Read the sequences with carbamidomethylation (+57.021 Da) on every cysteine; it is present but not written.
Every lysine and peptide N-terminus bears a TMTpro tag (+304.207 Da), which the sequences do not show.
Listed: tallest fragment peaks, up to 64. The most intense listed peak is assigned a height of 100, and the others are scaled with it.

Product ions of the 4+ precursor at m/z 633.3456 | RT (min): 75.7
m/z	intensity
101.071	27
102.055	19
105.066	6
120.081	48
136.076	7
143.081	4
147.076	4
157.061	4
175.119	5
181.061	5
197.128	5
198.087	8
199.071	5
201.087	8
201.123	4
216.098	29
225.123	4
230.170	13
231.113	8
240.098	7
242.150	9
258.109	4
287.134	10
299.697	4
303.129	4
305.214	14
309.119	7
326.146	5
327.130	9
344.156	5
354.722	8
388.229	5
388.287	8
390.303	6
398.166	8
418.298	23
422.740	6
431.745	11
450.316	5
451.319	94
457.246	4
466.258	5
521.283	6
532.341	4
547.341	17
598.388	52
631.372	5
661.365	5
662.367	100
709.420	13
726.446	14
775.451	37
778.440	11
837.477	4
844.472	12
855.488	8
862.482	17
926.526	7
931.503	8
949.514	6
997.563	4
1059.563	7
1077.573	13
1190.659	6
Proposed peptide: IEDLSSQIQSQAAEQFK (50%); else IEDLSSQLQSQAAEQFK (50%)
Annotated peaks (best match): 101.07 is imm Q, 102.06 is imm E, 120.08 is imm F, 143.08 is AA internal, 198.09 is SQ-H2O internal, 201.09 is AE internal, 201.12 is LS internal, 216.10 is SQ internal, 240.10 is EQ-H2O internal, 242.15 is QI internal, 258.11 is EQ internal, 287.13 is SQA internal, 299.70 is y2^2, 303.13 is SSQ internal, 305.21 is intact tag, 326.15 is QSQ-H2O internal, 344.16 is QSQ internal, 390.30 is a1, 418.30 is b1, 451.32 is y1, 547.34 is b2, 598.39 is y2, 662.37 is b3, 709.42 is y3-NH3, 726.45 is y3, 775.45 is b4, 837.48 is y4-H2O, 844.47 is b5-H2O, 855.49 is y4, 862.48 is b5, 926.53 is y5, 931.50 is b6-H2O, 949.51 is b6, 997.56 is y6, 1059.56 is b7-H2O, 1077.57 is b7, 1190.66 is b8

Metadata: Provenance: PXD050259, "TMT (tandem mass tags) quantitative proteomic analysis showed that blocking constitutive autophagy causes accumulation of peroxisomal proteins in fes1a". The specimen is from Arabidopsis thaliana. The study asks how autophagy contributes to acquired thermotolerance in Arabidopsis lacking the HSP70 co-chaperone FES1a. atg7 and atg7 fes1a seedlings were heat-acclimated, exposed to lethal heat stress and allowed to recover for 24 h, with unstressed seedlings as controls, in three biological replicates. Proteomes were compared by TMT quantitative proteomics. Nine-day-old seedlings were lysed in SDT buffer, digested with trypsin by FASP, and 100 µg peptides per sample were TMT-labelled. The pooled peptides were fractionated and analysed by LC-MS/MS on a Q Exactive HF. Sample details: material: seedlings; medium: MS solid medium. Protein cleavage by trypsin. Instrument used: Q Exactive HF. Fragmentation used: HCD.